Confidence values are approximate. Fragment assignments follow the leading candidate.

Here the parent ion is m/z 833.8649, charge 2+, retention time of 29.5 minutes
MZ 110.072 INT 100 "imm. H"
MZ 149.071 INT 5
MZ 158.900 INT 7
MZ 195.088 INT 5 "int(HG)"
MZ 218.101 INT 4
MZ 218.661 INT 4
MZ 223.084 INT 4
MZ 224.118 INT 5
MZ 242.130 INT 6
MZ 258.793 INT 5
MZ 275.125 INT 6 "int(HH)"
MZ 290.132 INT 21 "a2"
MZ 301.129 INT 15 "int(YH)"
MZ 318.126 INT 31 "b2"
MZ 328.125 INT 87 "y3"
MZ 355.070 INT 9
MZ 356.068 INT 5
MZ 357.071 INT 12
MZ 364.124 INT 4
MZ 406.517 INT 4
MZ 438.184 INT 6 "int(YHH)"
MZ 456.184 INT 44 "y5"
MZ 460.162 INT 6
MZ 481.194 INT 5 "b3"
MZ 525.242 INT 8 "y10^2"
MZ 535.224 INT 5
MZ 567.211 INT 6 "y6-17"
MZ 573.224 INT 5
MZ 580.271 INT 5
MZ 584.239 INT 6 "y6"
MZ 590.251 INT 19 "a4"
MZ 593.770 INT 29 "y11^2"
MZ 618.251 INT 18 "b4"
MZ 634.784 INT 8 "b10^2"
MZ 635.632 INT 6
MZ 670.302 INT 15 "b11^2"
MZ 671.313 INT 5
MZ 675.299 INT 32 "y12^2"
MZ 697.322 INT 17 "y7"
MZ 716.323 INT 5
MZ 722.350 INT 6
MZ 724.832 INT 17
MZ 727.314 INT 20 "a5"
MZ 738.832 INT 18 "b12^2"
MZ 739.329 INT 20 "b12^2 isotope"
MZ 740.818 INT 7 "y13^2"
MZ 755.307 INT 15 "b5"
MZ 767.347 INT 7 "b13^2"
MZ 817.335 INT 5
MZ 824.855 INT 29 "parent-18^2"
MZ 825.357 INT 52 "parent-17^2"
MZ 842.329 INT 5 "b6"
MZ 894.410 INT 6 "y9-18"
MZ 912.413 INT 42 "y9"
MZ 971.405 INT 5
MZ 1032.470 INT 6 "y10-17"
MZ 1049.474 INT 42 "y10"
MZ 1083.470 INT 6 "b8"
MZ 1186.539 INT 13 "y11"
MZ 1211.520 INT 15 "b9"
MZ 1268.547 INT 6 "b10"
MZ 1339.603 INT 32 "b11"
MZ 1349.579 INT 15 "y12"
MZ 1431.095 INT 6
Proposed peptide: WMYHHSQLQGAHGD
Confidence in the match: confident
Modified residues: none | Formula: C73H99N23O21S | Precursor mass error: +2.8 ppm | Neutral mass: 1665.715 Da

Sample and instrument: Organism: Homo sapiens. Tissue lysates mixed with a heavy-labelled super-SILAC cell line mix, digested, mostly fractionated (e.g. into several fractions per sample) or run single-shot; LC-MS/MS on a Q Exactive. Fragmentation technique: HCD.